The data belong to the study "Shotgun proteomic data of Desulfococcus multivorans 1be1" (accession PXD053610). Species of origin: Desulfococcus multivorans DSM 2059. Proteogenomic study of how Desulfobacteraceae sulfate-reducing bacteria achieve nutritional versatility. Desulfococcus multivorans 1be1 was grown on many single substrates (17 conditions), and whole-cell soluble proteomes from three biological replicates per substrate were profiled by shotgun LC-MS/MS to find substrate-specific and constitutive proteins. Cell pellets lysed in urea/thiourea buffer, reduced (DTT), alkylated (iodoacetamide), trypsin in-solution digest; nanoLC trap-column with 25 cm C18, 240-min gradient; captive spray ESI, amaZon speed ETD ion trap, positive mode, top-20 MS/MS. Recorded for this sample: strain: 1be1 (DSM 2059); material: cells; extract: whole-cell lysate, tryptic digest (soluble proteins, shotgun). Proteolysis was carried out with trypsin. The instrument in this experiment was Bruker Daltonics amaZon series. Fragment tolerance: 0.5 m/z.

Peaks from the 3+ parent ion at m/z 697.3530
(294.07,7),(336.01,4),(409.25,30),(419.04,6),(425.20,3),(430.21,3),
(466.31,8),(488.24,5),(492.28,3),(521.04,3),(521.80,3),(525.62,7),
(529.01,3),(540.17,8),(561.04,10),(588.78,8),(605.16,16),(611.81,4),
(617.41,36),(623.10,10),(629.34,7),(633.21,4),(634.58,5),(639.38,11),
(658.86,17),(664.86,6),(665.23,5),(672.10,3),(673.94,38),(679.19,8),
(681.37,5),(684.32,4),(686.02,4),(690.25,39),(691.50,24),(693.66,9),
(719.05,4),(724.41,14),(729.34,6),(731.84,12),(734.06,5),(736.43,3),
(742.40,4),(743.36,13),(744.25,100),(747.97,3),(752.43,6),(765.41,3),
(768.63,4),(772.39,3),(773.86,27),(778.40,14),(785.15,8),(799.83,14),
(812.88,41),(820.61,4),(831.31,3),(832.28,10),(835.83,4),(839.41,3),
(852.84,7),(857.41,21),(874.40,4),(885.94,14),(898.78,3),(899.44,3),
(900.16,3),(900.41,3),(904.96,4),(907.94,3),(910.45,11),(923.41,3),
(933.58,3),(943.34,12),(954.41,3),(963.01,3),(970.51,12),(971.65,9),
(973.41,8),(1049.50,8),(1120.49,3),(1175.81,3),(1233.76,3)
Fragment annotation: [(744.25, "y6"), (812.88, "b15^2"), (673.94, "b13^2"), (617.41, "b12^2"), (409.25, "y3"), (691.50, "p-H2O^3"), (857.41, "y7"), (605.16, "b6"), (799.83, "y14^2"), (885.94, "y16^2"), (743.36, "y13^2"), (731.84, "b14^2"), (943.34, "y17^2"), (970.51, "y8"), (561.04, "b11^2"), (971.65, "y8 isotope"), (466.31, "y4"), (1049.50, "b10"), (629.34, "y5"), (684.32, "b7-H2O"), (1120.49, "b11"), (1233.76, "b12"), (492.28, "b5"), (839.41, "y7-H2O")]
Interpretation: GFDGDLPYAIALLDYGDFK
Estimated confidence: almost certain
Alternative assignments: none found
Modified residues: none
Chemical formula: C99H140N20O30
Mass error: +15.7 ppm
Backbone bonds with an ion: 11 of 18
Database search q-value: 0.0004
From protein: DUF35 domain-containing protein (dsmv_3734, S7VKC5)
Protein positions: 88-106
Organism: Desulfococcus multivorans
Neutral mass: 2089.037 Da
Order not shown by the fragments: G1-F2, G4-D5, P7-I10, D17-K19